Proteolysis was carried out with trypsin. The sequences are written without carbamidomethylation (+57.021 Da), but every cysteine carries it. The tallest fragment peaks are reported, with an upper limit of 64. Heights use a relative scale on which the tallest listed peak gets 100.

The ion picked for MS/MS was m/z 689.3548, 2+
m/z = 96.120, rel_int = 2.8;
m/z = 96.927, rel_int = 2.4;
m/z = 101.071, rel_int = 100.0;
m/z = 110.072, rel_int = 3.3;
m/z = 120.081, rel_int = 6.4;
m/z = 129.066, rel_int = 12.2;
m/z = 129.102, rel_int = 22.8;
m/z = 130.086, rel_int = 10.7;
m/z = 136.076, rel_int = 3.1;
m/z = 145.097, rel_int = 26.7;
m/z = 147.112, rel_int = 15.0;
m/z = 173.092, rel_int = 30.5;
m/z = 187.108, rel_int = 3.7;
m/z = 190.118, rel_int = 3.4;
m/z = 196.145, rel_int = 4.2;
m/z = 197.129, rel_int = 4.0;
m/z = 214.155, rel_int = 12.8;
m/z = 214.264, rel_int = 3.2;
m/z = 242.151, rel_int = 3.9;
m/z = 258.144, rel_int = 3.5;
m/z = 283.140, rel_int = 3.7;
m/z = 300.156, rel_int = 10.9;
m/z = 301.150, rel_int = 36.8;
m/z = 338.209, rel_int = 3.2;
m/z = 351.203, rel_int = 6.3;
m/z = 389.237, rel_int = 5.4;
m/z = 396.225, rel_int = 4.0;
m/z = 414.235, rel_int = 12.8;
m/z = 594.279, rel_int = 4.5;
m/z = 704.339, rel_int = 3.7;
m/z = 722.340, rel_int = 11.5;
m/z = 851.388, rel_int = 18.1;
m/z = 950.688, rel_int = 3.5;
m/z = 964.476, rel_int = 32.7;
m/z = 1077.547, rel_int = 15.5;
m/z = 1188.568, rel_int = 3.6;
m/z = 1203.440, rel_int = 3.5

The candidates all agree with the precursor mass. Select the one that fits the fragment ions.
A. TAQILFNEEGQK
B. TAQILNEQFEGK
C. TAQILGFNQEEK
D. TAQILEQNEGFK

D

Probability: 99%
Assigned peaks: immonium Q at 101.07, b3+ at 301.15, y8+ at 964.48, b2+ at 173.09, a2+ at 145.10, y1-H2O+ at 129.10, y7+ at 851.39, y9+ at 1077.55, y1+ at 147.11, b4+ at 414.24, internal QI-CO at 214.16, y6+ at 722.34, y1-NH3+ at 130.09, immonium F at 120.08, y3+ at 351.20, y5+ at 594.28, b4-H2O+ at 396.23, internal QI at 242.15, y6-H2O+ at 704.34, b3-H2O+ at 283.14, y10-NH3+ at 1188.57